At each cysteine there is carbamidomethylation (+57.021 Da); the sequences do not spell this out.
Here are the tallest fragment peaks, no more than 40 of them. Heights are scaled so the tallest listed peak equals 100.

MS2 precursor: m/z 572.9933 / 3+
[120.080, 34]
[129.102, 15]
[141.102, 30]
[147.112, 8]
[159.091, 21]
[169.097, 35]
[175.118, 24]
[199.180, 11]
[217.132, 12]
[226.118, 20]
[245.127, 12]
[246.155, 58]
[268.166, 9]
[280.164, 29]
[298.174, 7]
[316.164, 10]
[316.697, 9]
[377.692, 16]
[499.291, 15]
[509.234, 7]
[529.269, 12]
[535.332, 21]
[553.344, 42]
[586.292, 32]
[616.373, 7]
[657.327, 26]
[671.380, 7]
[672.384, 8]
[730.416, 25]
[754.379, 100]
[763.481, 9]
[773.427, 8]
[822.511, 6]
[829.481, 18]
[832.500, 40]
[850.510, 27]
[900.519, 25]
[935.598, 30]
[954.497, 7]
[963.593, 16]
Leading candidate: RVPLSPLSLPAGPADAR (very strong)
Precursor mass error: -5.9 ppm; Share of listed intensity explained: 76%; Backbone bonds with an ion: 9 of 16; Measured neutral mass: 1715.958 Da
Matched peaks: b2-17^2+ 120.080; internal-PA-28 141.102; internal-PA 169.097; y1 175.118; internal-PAG 226.118; y2 246.155; b5-18^2+ 268.166; internal-PLS-18 280.164; internal-PLS 298.174; b6-18^2+ 316.697; y8^2+ 377.692; internal-PAGPAD 509.234; y5 529.269; b5-18 535.332; b5 553.344; y6 586.292; y7 657.327; y8 754.379; b7 763.481; a8 822.511; b8-18 832.500; b8 850.510; a9 935.598; y10 954.497; b9 963.593

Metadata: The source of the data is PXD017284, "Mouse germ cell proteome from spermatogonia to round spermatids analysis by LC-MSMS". Species sampled: Mus musculus. Sample details: material: male germ cells; fraction: fraction 5. Protease: trypsin. Mass spectrometer Q Exactive HF, fragmentation HCD.